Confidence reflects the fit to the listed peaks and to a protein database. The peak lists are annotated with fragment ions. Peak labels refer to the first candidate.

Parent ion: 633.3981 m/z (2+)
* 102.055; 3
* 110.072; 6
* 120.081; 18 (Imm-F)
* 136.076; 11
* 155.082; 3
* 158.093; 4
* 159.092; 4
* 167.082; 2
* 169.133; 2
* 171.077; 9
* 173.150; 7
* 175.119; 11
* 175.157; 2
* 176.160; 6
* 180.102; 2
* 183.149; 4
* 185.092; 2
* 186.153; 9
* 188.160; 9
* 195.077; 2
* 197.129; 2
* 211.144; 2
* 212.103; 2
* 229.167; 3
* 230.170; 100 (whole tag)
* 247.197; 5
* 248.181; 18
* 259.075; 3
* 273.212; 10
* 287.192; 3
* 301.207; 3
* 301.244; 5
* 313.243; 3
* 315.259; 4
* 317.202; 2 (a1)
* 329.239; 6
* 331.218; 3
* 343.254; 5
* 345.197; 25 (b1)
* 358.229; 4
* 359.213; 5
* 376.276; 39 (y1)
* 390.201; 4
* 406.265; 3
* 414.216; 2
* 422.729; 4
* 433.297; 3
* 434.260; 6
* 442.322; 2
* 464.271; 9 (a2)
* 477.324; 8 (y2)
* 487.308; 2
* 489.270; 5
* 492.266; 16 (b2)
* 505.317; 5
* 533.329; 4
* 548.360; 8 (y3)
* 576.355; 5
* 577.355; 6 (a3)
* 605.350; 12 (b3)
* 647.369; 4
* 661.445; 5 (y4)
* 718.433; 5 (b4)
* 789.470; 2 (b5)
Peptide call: (tmt)-DFILATK(tmt)
P(correct): 0.99
PTMs: a TMT 6/10/11-plex tag on the N-terminus and a TMT 6/10/11-plex tag on K7; Formula: C54[13C]8H102N10[15N]2O15; Calculated monoisotopic mass: 1264.7797 Da; Precursor error: +1.6 ppm; Explained intensity: 52%; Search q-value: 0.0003; Order not shown by the fragments: none

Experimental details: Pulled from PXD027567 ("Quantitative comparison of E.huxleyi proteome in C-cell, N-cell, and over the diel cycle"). Species: Emiliania huxleyi. The proteins were cleaved with trypsin. Spectra from Q Exactive HF, fragmentation method HCD.